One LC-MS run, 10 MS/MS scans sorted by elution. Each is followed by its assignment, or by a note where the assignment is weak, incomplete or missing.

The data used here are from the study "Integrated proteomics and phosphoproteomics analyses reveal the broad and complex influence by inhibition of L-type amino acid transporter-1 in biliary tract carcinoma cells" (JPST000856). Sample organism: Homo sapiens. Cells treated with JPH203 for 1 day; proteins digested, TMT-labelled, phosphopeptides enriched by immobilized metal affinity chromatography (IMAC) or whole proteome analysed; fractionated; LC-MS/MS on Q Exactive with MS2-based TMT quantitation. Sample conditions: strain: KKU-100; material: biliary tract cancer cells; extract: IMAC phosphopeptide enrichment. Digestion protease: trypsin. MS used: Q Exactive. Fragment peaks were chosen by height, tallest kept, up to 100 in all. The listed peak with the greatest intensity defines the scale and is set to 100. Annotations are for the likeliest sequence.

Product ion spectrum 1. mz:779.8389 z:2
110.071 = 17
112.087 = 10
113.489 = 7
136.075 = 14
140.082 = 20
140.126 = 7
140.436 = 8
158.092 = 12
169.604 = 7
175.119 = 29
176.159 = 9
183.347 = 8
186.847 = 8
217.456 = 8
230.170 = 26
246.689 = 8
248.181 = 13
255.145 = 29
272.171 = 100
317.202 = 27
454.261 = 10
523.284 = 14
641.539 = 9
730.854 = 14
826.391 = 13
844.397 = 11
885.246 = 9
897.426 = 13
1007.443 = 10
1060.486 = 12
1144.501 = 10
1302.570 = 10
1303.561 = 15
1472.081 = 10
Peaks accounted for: 175.119 -> y1; 272.171 -> y2; 317.202 -> b1; 454.261 -> b2; 158.092 -> y1-NH3; 255.145 -> y2-NH3; 1007.443 -> y9-H3PO4; 1144.501 -> y10-H3PO4; 523.284 -> b3-H3PO4; 826.391 -> b6-H3PO4; 897.426 -> b7-H3PO4; 1060.486 -> b8-H3PO4; 730.854 -> precursor-H3PO4 2+; 110.071 -> imm. H; 112.087 -> imm. R-NH3; 136.075 -> imm. Y; 230.170 -> cleaved tag
Plausible peptides:
* (tmt)-SHS(ph)SSEAYEPR [65%]
* (tmt)-SHSSS(ph)EAYEPR [20%]
* (tmt)-SHSS(ph)SEAYEPR [15%]
The site of the modification is ambiguous.

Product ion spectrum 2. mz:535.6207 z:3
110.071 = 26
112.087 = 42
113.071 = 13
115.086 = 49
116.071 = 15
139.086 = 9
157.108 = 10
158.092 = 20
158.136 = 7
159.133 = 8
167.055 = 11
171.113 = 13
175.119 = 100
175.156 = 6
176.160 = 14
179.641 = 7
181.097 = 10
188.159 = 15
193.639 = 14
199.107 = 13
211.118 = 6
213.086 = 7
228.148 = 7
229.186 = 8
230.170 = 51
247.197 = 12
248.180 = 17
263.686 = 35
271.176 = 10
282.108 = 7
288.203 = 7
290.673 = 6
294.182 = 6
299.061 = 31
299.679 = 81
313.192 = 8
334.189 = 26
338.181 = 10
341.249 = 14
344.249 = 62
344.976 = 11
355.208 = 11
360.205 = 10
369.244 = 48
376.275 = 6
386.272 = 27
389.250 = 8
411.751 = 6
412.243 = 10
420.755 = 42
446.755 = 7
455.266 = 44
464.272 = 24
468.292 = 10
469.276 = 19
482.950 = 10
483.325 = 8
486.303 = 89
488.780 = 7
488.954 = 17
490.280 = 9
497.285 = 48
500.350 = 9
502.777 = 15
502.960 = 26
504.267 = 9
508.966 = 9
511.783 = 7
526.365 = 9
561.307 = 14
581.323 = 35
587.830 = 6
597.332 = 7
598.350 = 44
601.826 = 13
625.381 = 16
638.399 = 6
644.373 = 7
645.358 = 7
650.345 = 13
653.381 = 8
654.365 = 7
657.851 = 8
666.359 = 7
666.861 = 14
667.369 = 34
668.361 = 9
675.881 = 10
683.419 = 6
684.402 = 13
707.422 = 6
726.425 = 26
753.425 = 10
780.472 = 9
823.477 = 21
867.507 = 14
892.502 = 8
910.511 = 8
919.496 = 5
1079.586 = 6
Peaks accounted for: 175.119 -> y1; 288.203 -> y2; 389.250 -> y3; 486.303 -> y4; 420.755 -> y7 2+; 386.272 -> b1; 193.639 -> b1 2+; 483.325 -> b2; 598.350 -> b3; 299.679 -> b3 2+; 157.108 -> y1-H2O; 158.092 -> y1-NH3; 271.176 -> y2-NH3; 468.292 -> y4-H2O; 469.276 -> y4-NH3; 625.381 -> y5-NH3; 313.192 -> y5-NH3 2+; 726.425 -> y6-NH3; 823.477 -> y7-NH3; 411.751 -> y7-H2O 2+; 412.243 -> y7-NH3 2+; 455.266 -> y8-H3PO4 2+; 561.307 -> y10-H3PO4 2+; 581.323 -> b3-NH3; 290.673 -> b3-H2O 2+; 667.369 -> b4-H3PO4; 334.189 -> b4-H3PO4 2+; 502.960 -> precursor-H3PO4 3+; 171.113 -> internal-PT-CO; 181.097 -> internal-PT-H2O; 199.107 -> internal-PT; 213.086 -> internal-PD; 355.208 -> internal-PTR; 112.087 -> imm. R-NH3; 230.170 -> cleaved tag
Plausible peptides:
* (tmt)-RPDS(ph)PTRPTLR [99%]
Formula: C62[13C]4H115N21[15N]O22P | Calculated mass: 1603.8398 Da | Error: +0.3 ppm | Bonds covered: 8 of 10

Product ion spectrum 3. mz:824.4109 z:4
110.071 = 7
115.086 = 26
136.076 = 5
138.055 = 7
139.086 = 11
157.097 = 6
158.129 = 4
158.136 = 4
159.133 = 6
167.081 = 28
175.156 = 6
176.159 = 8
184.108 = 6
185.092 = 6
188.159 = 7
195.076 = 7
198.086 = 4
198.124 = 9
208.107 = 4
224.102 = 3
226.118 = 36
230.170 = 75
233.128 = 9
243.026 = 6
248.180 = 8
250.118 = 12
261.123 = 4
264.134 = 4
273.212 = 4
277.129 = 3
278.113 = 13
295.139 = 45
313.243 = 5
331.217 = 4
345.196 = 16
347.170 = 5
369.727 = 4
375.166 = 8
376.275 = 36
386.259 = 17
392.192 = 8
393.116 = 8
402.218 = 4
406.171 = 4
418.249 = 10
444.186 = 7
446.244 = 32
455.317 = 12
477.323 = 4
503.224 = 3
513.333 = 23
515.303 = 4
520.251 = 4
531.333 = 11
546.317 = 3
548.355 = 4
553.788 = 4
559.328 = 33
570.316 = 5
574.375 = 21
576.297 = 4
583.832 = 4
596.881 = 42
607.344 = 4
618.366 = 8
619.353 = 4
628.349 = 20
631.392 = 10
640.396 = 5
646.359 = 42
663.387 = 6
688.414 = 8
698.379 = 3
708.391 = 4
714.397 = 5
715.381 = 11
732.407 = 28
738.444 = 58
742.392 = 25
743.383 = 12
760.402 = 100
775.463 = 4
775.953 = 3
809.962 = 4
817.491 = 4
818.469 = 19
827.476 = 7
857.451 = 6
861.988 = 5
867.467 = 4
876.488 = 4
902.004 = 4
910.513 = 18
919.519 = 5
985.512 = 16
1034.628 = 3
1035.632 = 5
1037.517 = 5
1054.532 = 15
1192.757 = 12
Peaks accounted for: 376.275 -> y1; 513.333 -> y2; 738.444 -> y4; 369.727 -> y4 2+; 548.355 -> y5 2+; 1192.757 -> y6; 596.881 -> y6 2+; 345.196 -> b1; 446.244 -> b2; 559.328 -> b3; 646.359 -> b4; 760.402 -> b5; 857.451 -> b6; 985.512 -> b7; 631.392 -> y7-H3PO4 2+; 688.414 -> y8-H3PO4 2+; 818.469 -> y10-H3PO4 2+; 861.988 -> y11-H3PO4 2+; 910.513 -> y12-H3PO4 2+; 628.349 -> b4-H2O; 742.392 -> b5-H2O; 1054.532 -> b8-H3PO4; 418.249 -> a2; 531.333 -> a3; 618.366 -> a4; 732.407 -> a5; 157.097 -> internal-PS-CO; 167.081 -> internal-PS-H2O; 185.092 -> internal-PS; 198.124 -> internal-PQ-CO; 226.118 -> internal-PQ; 233.128 -> internal-PY-CO; 250.118 -> internal-YN-CO; 261.123 -> internal-PY; 278.113 -> internal-YN; 375.166 -> internal-PYN; 393.116 -> internal-PQS(ph); 455.317 -> internal-PK(tmt); 817.491 -> internal-PK(tmt)PQH; 110.071 -> imm. H; 136.076 -> imm. Y; 230.170 -> cleaved tag
Plausible peptides:
* (tmt)-DTLSNPQS(ph)PQPSPYNS(ph)PK(tmt)PQHK(tmt) [90%]
* (tmt)-DTLSNPQS(ph)PQPS(ph)PYNSPK(tmt)PQHK(tmt) [10%]
The site of the modification is ambiguous.
Formula: C130[13C]12H225N34[15N]3O48P2 | Calculated mass: 3293.6092 Da | Error: +1.6 ppm | Bonds covered: 12 of 21

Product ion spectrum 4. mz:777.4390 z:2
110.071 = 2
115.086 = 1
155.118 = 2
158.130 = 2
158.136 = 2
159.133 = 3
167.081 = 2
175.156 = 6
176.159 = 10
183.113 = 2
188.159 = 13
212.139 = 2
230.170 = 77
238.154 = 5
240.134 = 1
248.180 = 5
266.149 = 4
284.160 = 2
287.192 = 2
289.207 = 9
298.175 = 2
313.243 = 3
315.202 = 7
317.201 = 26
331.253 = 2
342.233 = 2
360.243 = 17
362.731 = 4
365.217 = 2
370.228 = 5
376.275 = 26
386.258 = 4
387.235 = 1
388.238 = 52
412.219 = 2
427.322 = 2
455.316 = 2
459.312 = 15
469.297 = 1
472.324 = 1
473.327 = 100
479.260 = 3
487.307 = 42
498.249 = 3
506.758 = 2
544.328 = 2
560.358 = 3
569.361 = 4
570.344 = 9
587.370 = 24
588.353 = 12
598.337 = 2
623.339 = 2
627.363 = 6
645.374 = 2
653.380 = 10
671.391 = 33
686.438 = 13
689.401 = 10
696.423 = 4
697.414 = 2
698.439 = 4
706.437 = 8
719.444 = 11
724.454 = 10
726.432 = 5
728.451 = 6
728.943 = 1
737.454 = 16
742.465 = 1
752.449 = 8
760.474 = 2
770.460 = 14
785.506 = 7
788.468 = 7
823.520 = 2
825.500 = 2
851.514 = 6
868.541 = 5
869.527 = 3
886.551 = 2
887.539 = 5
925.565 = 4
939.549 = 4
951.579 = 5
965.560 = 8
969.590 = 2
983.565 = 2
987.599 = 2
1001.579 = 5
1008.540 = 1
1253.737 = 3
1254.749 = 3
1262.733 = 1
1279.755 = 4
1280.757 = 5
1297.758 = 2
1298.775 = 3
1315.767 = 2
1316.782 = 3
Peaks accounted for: 376.275 -> y1; 473.327 -> y2; 587.370 -> y3; 686.438 -> y4; 785.506 -> y5; 317.201 -> b1; 388.238 -> b2; 487.307 -> b3; 588.353 -> b4; 455.316 -> y2-H2O; 569.361 -> y3-H2O; 868.541 -> y6-H3PO4; 969.590 -> y7-H3PO4; 370.228 -> b2-H2O; 469.297 -> b3-H2O; 570.344 -> b4-H2O; 671.391 -> b5-H3PO4; 770.460 -> b6-H3PO4; 869.527 -> b7-H3PO4; 983.565 -> b8-H3PO4; 289.207 -> a1; 360.243 -> a2; 459.312 -> a3; 560.358 -> a4; 728.451 -> precursor-H3PO4 2+; 230.170 -> cleaved tag
Plausible peptides:
* (tmt)-SAVTT(ph)VVNPK(tmt) [70%]
* (tmt)-SAVT(ph)TVVNPK(tmt) [25%]
The site of the modification is ambiguous.

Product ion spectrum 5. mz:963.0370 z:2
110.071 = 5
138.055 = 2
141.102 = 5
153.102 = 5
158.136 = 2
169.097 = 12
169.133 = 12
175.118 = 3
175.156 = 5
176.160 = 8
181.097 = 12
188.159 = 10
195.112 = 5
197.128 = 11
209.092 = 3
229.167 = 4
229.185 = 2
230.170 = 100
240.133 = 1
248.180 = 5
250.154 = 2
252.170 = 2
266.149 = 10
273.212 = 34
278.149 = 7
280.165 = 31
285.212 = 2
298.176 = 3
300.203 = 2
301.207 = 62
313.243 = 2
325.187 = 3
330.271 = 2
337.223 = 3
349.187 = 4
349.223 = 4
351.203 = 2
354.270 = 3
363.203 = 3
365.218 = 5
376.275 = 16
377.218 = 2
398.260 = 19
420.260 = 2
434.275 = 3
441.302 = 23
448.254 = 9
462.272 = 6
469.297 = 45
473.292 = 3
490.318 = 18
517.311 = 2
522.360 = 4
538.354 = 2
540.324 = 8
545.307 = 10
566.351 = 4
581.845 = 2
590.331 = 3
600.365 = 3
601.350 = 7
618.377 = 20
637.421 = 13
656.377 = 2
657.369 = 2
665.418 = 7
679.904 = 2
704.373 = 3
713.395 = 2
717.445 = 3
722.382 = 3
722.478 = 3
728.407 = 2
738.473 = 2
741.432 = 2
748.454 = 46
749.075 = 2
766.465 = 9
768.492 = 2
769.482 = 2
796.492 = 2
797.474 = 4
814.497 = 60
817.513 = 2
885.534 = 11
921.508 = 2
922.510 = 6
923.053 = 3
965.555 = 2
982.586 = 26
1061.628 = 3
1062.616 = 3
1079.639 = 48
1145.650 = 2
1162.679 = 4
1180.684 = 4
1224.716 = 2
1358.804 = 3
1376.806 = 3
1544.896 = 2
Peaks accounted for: 376.275 -> y1; 490.318 -> y2; 618.377 -> y3; 717.445 -> y4; 814.497 -> y5; 885.534 -> y6; 982.586 -> y7; 1079.639 -> y8; 540.324 -> y8 2+; 301.207 -> b1; 398.260 -> b2; 469.297 -> b3; 566.351 -> b4; 665.418 -> b5; 473.292 -> y2-NH3; 600.365 -> y3-H2O; 601.350 -> y3-NH3; 797.474 -> y5-NH3; 965.555 -> y7-NH3; 1062.616 -> y8-NH3; 1162.679 -> y9-H3PO4; 581.845 -> y9-H3PO4 2+; 1358.804 -> y11-H3PO4; 679.904 -> y11-H3PO4 2+; 748.454 -> b6-H3PO4; 273.212 -> a1; 441.302 -> a3; 538.354 -> a4; 637.421 -> a5; 141.102 -> internal-PA-CO; 169.097 -> internal-PA; 169.133 -> internal-PV-CO; 195.112 -> internal-PP; 197.128 -> internal-PV; 266.149 -> internal-PAP; 325.187 -> internal-PVQ; 363.203 -> internal-PPAP; 365.218 -> internal-PAPV; 462.272 -> internal-PPAPV; 590.331 -> internal-PPAPVQ; 230.170 -> cleaved tag
Plausible peptides:
* (tmt)-APAPVT(ph)PPAPVQNK(tmt) [99%]
Formula: C79[13C]8H144N19[15N]2O25P | Calculated mass: 1924.0589 Da | Error: +0.3 ppm | Bonds covered: 13 of 13

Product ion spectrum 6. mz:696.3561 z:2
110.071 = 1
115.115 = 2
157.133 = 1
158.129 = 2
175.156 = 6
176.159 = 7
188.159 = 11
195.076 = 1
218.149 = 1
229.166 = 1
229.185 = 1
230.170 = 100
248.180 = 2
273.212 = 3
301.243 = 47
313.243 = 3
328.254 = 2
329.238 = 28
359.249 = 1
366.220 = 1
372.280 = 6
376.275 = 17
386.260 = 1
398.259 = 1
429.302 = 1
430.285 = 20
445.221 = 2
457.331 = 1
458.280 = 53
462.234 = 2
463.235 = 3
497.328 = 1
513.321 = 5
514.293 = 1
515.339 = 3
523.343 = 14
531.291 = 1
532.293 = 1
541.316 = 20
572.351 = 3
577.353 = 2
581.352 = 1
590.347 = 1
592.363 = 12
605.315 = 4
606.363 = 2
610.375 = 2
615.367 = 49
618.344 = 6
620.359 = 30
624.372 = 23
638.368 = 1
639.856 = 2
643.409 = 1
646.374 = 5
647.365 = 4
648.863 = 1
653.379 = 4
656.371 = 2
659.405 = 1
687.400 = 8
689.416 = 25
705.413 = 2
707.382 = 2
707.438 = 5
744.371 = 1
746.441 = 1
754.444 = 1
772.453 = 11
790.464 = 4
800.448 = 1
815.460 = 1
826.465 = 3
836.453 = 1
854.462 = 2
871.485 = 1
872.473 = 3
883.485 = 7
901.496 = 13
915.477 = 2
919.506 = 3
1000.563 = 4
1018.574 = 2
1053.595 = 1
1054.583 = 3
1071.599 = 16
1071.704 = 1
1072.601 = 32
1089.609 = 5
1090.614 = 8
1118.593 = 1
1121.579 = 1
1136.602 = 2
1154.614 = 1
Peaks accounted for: 376.275 -> y1; 523.343 -> y2; 329.238 -> b1; 458.280 -> b2; 605.315 -> b3; 359.249 -> y1-NH3; 592.363 -> y3-H3PO4; 689.416 -> y4-H3PO4; 836.453 -> y5-H3PO4; 541.316 -> b3-CH4SO; 638.368 -> b4-CH4SO; 301.243 -> a1; 430.285 -> a2; 647.365 -> precursor-H3PO4 2+; 230.170 -> cleaved tag
Plausible peptides:
* (tmt)-VEM(ox)PS(ph)FK(tmt) [99%]
Formula: C54[13C]8H101N10[15N]2O19PS | Calculated mass: 1390.6973 Da | Error: +0.2 ppm | Bonds covered: 5 of 6

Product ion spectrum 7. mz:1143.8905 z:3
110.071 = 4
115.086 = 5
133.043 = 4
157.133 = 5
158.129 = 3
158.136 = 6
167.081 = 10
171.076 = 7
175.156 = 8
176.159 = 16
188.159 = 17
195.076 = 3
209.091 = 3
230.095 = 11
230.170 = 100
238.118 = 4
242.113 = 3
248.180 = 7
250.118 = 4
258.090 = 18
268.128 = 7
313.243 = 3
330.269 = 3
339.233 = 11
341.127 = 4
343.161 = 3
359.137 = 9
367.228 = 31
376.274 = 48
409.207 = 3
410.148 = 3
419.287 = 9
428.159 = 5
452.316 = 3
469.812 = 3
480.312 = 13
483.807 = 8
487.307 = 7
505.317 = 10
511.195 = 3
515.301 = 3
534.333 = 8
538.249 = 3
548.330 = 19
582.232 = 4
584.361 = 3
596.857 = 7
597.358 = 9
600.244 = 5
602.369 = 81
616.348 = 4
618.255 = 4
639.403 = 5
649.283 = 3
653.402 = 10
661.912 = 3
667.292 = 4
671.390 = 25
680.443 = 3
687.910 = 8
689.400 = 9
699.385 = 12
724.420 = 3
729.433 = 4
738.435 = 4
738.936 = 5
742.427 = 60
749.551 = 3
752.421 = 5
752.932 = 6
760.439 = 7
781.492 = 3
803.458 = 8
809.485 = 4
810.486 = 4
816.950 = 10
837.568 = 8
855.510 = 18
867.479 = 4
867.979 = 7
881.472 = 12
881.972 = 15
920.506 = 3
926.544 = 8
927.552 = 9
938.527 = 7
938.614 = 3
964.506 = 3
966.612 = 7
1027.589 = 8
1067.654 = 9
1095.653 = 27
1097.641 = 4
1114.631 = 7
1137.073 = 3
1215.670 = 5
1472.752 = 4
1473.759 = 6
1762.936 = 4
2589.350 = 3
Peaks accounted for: 376.274 -> y1; 505.317 -> y2; 602.369 -> y3; 367.228 -> b1; 480.312 -> b2; 837.568 -> b3; 419.287 -> b3 2+; 966.612 -> b4; 483.807 -> b4 2+; 1095.653 -> b5; 548.330 -> b5 2+; 596.857 -> b6 2+; 653.402 -> b7 2+; 487.307 -> y2-H2O; 584.361 -> y3-H2O; 671.390 -> y4-H3PO4; 742.427 -> y5-H3PO4; 855.510 -> y6-H3PO4; 926.544 -> y7-H3PO4; 1027.589 -> y8-H3PO4; 1114.631 -> y9-H3PO4; 1215.670 -> y10-H3PO4; 1472.752 -> y12-H3PO4; 687.910 -> b8-H3PO4 2+; 816.950 -> b10-H3PO4 2+; 881.472 -> b11-H3PO4 2+; 339.233 -> a1; 452.316 -> a2; 938.614 -> a4; 1067.654 -> a5; 230.095 -> internal-PC(cam)-CO; 258.090 -> internal-PC(cam); 341.127 -> internal-PC(cam)T-H2O; 359.137 -> internal-PC(cam)T; 616.348 -> internal-K(tmt)EE; 618.255 -> internal-PC(cam)TSTA; 729.433 -> internal-IK(tmt)EE; 110.071 -> imm. H; 133.043 -> imm. C(cam); 230.170 -> cleaved tag; 597.358 -> b6 2+ isotope; 881.972 -> b11-H3PO4 2+ isotope; 927.552 -> y7-H3PO4 isotope; 1473.759 -> y12-H3PO4 isotope
Plausible peptides:
* (tmt)-HIK(tmt)EEPLS(ph)EEEPC(cam)TSTAIAS(ph)PEK(tmt) [99%]
Formula: C133[13C]12H238N31[15N]3O54P2S | Calculated mass: 3428.6432 Da | Error: +1.9 ppm | Bonds covered: 10 of 22

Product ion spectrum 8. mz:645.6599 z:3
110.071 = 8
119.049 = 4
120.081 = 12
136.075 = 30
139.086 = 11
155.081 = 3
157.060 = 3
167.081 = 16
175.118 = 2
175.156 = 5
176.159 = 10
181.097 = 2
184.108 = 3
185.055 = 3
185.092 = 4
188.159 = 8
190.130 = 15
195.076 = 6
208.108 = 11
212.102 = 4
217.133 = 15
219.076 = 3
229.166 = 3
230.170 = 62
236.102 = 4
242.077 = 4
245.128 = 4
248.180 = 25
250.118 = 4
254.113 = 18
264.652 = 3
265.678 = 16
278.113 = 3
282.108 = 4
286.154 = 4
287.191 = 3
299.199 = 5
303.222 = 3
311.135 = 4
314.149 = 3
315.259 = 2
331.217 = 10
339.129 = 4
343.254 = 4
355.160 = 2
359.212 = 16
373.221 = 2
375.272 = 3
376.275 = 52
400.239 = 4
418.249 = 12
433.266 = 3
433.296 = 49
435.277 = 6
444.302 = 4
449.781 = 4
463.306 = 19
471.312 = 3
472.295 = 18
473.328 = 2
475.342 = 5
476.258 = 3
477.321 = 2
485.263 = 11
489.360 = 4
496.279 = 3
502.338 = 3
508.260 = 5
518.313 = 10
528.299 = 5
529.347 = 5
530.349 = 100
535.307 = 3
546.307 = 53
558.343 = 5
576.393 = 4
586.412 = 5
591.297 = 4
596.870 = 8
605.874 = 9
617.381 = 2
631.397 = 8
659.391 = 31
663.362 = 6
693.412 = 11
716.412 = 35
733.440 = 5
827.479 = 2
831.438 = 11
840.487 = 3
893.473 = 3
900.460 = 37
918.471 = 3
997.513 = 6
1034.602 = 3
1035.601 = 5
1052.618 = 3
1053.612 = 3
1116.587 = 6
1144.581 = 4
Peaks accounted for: 376.275 -> y1; 433.296 -> y2; 530.349 -> y3; 265.678 -> y3 2+; 693.412 -> y4; 840.487 -> y5; 331.217 -> b1; 418.249 -> b2; 546.307 -> b3; 659.391 -> b4; 716.412 -> b5; 831.438 -> b6; 400.239 -> b2-H2O; 528.299 -> b3-H2O; 900.460 -> b7-H3PO4; 997.513 -> b8-H3PO4; 1144.581 -> b9-H3PO4; 303.222 -> a1; 518.313 -> a3; 631.397 -> a4; 155.081 -> internal-PG; 217.133 -> internal-PF-CO; 245.128 -> internal-PF; 120.081 -> imm. F; 136.075 -> imm. Y; 230.170 -> cleaved tag
Plausible peptides:
* (tmt)-TSQLGDS(ph)PFYPGK(tmt) [99%]
Formula: C79[13C]8H134N17[15N]2O28P | Calculated mass: 1933.9592 Da | Error: -0.7 ppm | Bonds covered: 11 of 12

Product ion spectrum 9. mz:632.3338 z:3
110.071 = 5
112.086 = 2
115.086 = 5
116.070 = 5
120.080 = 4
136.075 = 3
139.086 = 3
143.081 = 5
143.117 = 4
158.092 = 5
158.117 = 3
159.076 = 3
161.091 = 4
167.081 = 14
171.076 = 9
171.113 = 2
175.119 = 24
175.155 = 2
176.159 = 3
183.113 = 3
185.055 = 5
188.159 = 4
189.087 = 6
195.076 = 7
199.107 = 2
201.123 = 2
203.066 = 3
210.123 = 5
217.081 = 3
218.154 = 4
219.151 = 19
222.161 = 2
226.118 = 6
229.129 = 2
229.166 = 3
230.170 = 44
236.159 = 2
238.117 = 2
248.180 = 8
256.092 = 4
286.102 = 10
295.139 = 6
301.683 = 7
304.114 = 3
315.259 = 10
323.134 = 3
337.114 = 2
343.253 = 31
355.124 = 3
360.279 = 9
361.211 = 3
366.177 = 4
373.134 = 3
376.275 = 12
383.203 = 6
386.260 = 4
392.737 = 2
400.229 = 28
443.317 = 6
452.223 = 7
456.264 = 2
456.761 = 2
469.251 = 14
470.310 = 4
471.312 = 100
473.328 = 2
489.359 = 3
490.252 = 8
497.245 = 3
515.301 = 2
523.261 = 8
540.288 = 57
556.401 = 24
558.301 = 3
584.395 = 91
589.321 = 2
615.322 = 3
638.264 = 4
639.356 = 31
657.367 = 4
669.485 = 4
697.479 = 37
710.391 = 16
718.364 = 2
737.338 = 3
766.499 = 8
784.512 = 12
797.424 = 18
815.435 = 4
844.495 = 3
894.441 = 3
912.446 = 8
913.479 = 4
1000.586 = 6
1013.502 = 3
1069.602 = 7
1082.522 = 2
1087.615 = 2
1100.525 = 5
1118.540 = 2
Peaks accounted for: 175.119 -> y1; 400.229 -> y3; 638.264 -> y5; 737.338 -> y6; 343.253 -> b1; 471.312 -> b2; 584.395 -> b3; 697.479 -> b4; 784.512 -> b5; 1000.586 -> b7; 1087.615 -> b8; 158.092 -> y1-NH3; 383.203 -> y3-NH3; 469.251 -> y4-H3PO4; 540.288 -> y5-H3PO4; 639.356 -> y6-H3PO4; 710.391 -> y7-H3PO4; 797.424 -> y8-H3PO4; 912.446 -> y9-H3PO4; 1013.502 -> y10-H3PO4; 1100.525 -> y11-H3PO4; 766.499 -> b5-H2O; 1069.602 -> b8-H2O; 315.259 -> a1; 443.317 -> a2; 556.401 -> a3; 669.485 -> a4; 143.117 -> internal-AV-CO; 159.076 -> internal-SA; 161.091 -> internal-ST-CO; 171.076 -> internal-ST-H2O; 171.113 -> internal-AV; 183.113 -> internal-IS-H2O; 185.055 -> internal-DS-H2O; 189.087 -> internal-ST; 201.123 -> internal-IS; 203.066 -> internal-DS; 217.081 -> internal-TD; 226.118 -> internal-PQ; 286.102 -> internal-STD-H2O; 304.114 -> internal-STD; 112.086 -> imm. R-NH3; 230.170 -> cleaved tag
Plausible peptides:
* (tmt)-IQIISTDSAVAS(ph)PQR [99%]
Formula: C75[13C]4H137N21[15N]O29P | Calculated mass: 1893.9764 Da | Error: +1.7 ppm | Bonds covered: 11 of 14

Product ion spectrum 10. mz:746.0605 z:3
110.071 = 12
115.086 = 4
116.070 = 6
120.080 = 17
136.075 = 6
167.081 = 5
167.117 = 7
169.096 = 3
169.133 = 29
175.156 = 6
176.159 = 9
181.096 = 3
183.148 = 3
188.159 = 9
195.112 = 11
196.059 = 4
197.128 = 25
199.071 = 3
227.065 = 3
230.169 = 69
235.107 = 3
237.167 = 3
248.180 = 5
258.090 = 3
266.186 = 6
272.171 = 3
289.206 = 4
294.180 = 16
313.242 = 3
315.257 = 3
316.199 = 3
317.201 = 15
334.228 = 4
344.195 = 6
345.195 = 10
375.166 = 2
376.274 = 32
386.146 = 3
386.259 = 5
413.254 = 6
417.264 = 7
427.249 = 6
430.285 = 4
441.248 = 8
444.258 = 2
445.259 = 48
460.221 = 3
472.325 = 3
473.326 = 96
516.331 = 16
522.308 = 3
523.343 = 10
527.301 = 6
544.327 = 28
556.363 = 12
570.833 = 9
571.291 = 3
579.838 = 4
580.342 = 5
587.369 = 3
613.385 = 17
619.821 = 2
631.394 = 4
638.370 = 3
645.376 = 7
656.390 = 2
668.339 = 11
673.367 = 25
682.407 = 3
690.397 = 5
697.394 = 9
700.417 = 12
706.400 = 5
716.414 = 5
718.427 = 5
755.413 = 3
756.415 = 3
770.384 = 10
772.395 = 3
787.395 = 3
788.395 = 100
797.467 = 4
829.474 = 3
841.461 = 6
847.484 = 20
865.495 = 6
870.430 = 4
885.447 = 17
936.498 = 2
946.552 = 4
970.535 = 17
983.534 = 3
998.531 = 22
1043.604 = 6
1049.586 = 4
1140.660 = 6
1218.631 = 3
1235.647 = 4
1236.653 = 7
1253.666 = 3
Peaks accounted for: 376.274 -> y1; 473.326 -> y2; 237.167 -> y2 2+; 571.291 -> y8 2+; 619.821 -> y9 2+; 317.201 -> b1; 445.259 -> b2; 544.327 -> b3; 673.367 -> b4; 788.395 -> b5; 885.447 -> b6; 998.531 -> b7; 556.363 -> y3-H3PO4; 613.385 -> y4-H3PO4; 700.417 -> y5-H3PO4; 847.484 -> y6-H3PO4; 946.552 -> y7-H3PO4; 1043.604 -> y8-H3PO4; 522.308 -> y8-H3PO4 2+; 1140.660 -> y9-H3PO4; 570.833 -> y9-H3PO4 2+; 427.249 -> b2-H2O; 527.301 -> b3-NH3; 770.384 -> b5-H2O; 289.206 -> a1; 417.264 -> a2; 516.331 -> a3; 645.376 -> a4; 970.535 -> a7; 167.117 -> internal-PP-CO; 169.133 -> internal-PV-CO; 195.112 -> internal-PP; 197.128 -> internal-PV; 235.107 -> internal-FS; 294.180 -> internal-PPV; 344.195 -> internal-PVF; 441.248 -> internal-PPVF; 120.080 -> imm. F; 230.169 -> cleaved tag
Plausible peptides:
* (tmt)-SQVEDPLPPVFSGT(ph)PK(tmt) [75%]
* (tmt)-SQVEDPLPPVFS(ph)GTPK(tmt) [25%]
The site of the modification is ambiguous.